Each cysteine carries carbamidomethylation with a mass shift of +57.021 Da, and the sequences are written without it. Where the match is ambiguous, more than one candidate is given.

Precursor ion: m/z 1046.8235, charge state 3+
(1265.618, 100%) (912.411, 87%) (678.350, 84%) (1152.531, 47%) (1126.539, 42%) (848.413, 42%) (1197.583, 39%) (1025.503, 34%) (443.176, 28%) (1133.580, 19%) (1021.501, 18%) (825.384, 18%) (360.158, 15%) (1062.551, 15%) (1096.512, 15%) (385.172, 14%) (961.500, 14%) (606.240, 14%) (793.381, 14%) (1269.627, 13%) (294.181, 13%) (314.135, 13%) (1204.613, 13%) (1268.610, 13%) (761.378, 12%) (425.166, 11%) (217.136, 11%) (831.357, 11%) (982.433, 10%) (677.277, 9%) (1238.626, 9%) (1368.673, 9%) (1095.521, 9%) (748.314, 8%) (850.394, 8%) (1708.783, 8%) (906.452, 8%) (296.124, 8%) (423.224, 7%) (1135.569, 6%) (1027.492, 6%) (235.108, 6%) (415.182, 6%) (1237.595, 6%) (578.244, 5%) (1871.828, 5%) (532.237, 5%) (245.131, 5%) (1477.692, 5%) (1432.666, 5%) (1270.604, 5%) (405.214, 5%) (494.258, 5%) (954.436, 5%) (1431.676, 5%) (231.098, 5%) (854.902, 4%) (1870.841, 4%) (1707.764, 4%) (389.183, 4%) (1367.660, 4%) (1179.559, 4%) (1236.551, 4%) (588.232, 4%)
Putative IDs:
#1 LMDIDQEHLGIPDTEYAATISM(+15.99)PSAEFK	99%
Modifications: oxidation on M22
Error: -2.8 ppm
Share of listed intensity explained: 81%
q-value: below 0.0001
Neutral mass: 3137.449 Da
Residues the ladder does not order: L1-M2, I4-H8, P12-D13, T14-E15, P23-S24, F27-K28
Explained peaks: 1265.618 -> b11; 912.411 -> y8; 678.350 -> y6; 1152.531 -> b10; 1126.539 -> y10; 848.413 -> y8-CH4SO; 1197.583 -> y11; 1025.503 -> y9; 443.176 -> PDTE internal; 1133.580 -> y11-CH4SO; 825.384 -> y7; 360.158 -> b3; 1062.551 -> y10-CH4SO; 385.172 -> PSAE internal; 961.500 -> y9-CH4SO; 606.240 -> PDTEY internal; 294.181 -> y2; 314.135 -> PDT internal; 1204.613 -> y12-CH4SO; 1268.610 -> y12; 761.378 -> y7-CH4SO; 217.136 -> a2; 982.433 -> b8; 677.277 -> PDTEYA internal; 1095.521 -> b9; 296.124 -> PDT-H2O internal; 423.224 -> y3; 235.108 -> YA internal; 1871.828 -> b16 isotope; 532.237 -> PSAEF internal; 245.131 -> b2; 1477.692 -> b13; 1270.604 -> b23-H2O++; 405.214 -> y3-H2O; 494.258 -> y4; 954.436 -> a8; 1431.676 -> y13; 231.098 -> TE internal; 1870.841 -> b16; 1707.764 -> b15; 1179.559 -> y11-H2O

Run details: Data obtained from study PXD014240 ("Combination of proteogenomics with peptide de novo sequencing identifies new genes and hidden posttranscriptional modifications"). In terms of species, the sample is from Sordaria macrospora. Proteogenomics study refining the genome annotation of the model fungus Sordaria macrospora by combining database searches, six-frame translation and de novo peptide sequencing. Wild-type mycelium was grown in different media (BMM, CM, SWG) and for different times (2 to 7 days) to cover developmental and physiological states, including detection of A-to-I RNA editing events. Conditions of this sample: strain: R19027 (wild type); genotype: wild type; genome: PRJNA391581; material: mycelium; time: 7 days; medium: BMM liquid medium; method: trypsin digestion, pH 8. Peptides were generated by digestion with trypsin.